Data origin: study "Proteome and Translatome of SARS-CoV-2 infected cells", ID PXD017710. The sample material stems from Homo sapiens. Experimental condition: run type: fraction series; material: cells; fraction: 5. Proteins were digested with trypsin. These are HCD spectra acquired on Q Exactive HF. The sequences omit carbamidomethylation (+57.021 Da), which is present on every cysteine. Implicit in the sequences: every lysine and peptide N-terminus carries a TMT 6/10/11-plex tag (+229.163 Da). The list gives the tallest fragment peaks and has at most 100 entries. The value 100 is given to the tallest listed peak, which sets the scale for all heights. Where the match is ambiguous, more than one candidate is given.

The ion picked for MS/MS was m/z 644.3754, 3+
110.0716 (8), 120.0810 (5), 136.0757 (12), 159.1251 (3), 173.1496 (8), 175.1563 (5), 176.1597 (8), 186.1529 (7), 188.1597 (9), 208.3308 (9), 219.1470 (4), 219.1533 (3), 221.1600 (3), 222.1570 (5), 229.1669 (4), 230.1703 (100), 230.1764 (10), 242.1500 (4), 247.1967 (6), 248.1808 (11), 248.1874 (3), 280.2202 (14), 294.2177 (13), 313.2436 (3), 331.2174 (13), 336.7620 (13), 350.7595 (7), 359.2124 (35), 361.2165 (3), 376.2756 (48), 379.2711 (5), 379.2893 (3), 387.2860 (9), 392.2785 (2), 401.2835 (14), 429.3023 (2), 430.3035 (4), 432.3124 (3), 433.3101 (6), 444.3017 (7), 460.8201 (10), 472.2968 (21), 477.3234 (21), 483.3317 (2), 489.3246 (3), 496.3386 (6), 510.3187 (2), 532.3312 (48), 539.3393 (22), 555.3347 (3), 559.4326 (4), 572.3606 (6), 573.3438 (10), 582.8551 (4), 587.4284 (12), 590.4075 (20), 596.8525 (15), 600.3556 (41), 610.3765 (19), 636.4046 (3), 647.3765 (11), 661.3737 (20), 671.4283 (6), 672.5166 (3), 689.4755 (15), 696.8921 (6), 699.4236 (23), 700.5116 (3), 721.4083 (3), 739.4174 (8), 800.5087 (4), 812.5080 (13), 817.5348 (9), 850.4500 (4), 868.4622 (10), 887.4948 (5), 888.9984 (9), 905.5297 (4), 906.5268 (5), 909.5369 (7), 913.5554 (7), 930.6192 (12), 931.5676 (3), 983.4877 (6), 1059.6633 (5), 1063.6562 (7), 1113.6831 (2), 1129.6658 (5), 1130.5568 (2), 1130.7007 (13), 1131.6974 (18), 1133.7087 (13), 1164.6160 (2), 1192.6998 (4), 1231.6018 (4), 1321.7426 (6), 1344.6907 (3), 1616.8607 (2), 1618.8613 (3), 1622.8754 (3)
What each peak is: {"120.0810": "Imm-F", "136.0757": "Imm-Y", "230.1703": "tag ion", "294.2177": "b1^2", "350.7595": "b2^2", "376.2756": "y1", "392.2785": "b3-18^2", "401.2835": "b3^2", "532.3312": "b5^2", "539.3393": "y2", "559.4326": "a1", "587.4284": "b1", "596.8525": "b6^2", "610.3765": "y3", "661.3737": "b7^2", "672.5166": "a2", "696.8921": "b8^2", "700.5116": "b2", "721.4083": "y4-18", "739.4174": "y4", "850.4500": "y5-18", "868.4622": "y5", "930.6192": "b4-18", "983.4877": "y6", "1063.6562": "b5", "1130.5568": "y7", "1192.6998": "b6", "1231.6018": "y8", "1321.7426": "b7", "1344.6907": "y9"}
Candidate: KLTFDEEAYK - firm
Bond coverage: 9 of 9
Protein match: Protein HTATIP2 (HTATIP2, Q9BUP3)
Residues: 54-63
Protein's organism: Homo sapiens
Likely also present: ELQVLTK [z=2] - b2 472.2968, y2 477.3234, y3 590.4075, b3 600.3556, y4 689.4755, b4 699.4236, b5 812.5080, y5 817.5348, b6 913.5554